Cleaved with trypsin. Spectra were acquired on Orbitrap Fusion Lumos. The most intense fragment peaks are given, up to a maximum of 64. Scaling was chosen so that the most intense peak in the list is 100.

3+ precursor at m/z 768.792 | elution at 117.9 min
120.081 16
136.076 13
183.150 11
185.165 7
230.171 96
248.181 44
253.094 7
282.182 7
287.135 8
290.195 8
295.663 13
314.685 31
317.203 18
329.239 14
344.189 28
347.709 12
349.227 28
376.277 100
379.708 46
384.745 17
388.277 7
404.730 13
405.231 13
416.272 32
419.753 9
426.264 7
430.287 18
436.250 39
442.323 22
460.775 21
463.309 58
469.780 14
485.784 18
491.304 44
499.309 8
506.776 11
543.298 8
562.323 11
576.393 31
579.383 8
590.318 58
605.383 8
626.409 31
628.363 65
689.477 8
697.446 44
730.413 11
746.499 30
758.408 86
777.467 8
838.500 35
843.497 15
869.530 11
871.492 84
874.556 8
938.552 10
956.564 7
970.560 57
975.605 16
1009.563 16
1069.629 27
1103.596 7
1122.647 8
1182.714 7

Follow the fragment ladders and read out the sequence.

The precursor's neutral mass is 2303.354 Da, given m/z 768.792 and charge 3+.

y ladder as read from the C-terminus, with water plus a proton (19.018) as the base:
y1 376.277: +357.259 = K(+229.16)
y2 491.304: +115.027 = D
y3 628.363: +137.059 = H
y5 838.500: +210.137 = a mass that would fit L/I + P
y7 1009.563: +171.063 = a mass that would fit G + N
y8 1122.647: +113.084 = L/I
Subtract the last y ion from the whole peptide (MH+): 1181.71 = a gap that this step does not resolve

With a proton (1.007) as the starting point, the b ladder from the N-terminus reads:
b1 317.203: +316.196 = S with the terminal +229.16
b2 430.287: +113.084 = L/I
b3 590.318: +160.031 = C(+57.02)
b5 758.408: +168.090 = a mass that would fit A + P
b6 871.492: +113.084 = L/I
b7 970.560: +99.068 = V
b8 1069.629: +99.069 = V
b9 1182.714: +113.085 = L/I

That gives (+229.16)-SLC(+57.02)[gap 168.090]LVVLL[gap 171.063][gap 210.137]HDK(+229.16); these steps do not settle the rest. L is written for L/I.

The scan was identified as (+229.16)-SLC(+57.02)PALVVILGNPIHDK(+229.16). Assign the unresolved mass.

168.090: PA, 168.090 by calculation
171.063: GN, 171.064 by calculation
210.137: PI, 210.137 by calculation
Whole peptide: calculated 2303.344 Da, measured 2303.354.

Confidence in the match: 99%
Marked peaks: 376.277 y1; 491.304 y2; 628.363 y3; 314.685 y3(2+); 838.500 y5; 419.753 y5(2+); 1009.563 y7; 1122.647 y8; 317.203 b1; 430.287 b2; 590.318 b3; 758.408 b5; 871.492 b6; 970.560 b7; 1069.629 b8; 1182.714 b9; 562.323 a3; 730.413 a5; 843.497 a6; 253.094 internal HD; 282.182 internal PAL; 230.171 whole tag